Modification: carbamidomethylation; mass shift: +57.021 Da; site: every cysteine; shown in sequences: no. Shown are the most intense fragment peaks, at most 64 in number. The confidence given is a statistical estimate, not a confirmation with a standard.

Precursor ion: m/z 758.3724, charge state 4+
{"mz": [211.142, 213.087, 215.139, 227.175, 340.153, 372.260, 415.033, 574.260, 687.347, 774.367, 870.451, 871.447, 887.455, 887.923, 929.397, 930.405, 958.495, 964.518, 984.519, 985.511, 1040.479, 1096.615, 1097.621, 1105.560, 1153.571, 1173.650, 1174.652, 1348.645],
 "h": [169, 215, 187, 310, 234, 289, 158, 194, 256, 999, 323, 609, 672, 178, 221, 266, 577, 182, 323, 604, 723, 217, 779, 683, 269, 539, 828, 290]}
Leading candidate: LIDDIKNENNSPDITNEFALSLMHMR, probability 90%
Modifications: none
Calculated mass: 3029.4587 Da
Mass error: +0.6 ppm
Backbone bonds with an ion: 9 of 25
Protein's organism: Plasmodium berghei
Neutral mass: 3029.460 Da
Peak labels: y6 774.367 | y9 1105.560 | y7 887.455 | y8 958.495 | b2 227.175 | y11 1348.645 | y5 687.347 | y4 574.260 | y15++ 887.923
Likely also present: M[Oxidation]LRPLNELLPLAYIEDPKK (3+, m/z 757.09): y3 372.260 | b7 870.451 | b9 1096.615 | y10 1173.650

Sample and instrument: Protease for the digest: trypsin. Instrument | Q Exactive Plus.